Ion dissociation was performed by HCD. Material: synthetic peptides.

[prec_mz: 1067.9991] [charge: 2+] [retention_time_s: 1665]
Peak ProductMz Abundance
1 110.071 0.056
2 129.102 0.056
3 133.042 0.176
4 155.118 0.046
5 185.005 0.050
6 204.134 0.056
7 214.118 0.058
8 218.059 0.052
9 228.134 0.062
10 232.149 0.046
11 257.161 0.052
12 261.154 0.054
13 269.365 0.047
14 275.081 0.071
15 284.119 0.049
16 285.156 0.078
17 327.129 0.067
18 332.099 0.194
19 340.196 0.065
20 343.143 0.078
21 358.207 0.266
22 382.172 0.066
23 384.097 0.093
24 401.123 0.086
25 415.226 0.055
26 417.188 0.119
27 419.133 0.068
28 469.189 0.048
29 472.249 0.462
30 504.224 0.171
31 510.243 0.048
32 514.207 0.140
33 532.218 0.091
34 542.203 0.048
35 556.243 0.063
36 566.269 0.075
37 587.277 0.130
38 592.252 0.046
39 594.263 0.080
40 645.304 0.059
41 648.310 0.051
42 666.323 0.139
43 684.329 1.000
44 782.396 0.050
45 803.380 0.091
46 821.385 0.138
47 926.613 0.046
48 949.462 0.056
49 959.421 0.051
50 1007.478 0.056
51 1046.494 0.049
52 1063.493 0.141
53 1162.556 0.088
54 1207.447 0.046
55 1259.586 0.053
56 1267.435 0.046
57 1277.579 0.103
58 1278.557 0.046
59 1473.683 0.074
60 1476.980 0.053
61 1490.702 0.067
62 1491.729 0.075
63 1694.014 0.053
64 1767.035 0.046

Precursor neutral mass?
2133.984 Da [(m/z − 1.00728) × 2].

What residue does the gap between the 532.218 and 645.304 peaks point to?
The distance between the peaks is 113.086, which fits the residue mass of leucine or isoleucine (L/I), 113.084.

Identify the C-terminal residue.
K, lysine.

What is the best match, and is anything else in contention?
ISC[Carbamidomethyl]GGGINVDVNQHPDGGPGGK
Reliability: 99%
Also possible: none close

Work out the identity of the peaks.
mz,ion
684.329,y8
472.249,y6
358.207,y4
332.099,internal-C[Carbamidomethyl]GGG
133.042,C(cam) immonium
504.224,a6
1063.493,y11
514.207,b6-H2O
666.323,y8-H2O
821.385,y9
587.277,y7
1277.579,y13
532.218,b6
803.380,y9-H2O
1162.556,y12
285.156,internal-GIN
343.143,b3-H2O
1473.683,y15-NH3
275.081,internal-C[Carbamidomethyl]GG
1490.702,y15
327.129,internal-PDGG
340.196,y4-H2O
228.134,internal-IN
645.304,b7
214.118,internal-NV
204.134,y2
949.462,y10
110.071,H immonium
129.102,y1-H2O
415.226,y5
261.154,y3
1259.586,y13-H2O
218.059,internal-C[Carbamidomethyl]G
959.421,y20-NH3++

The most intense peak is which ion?
m/z 684.329: y8, the last 8 residues (PDGGPGGK), charge 1+.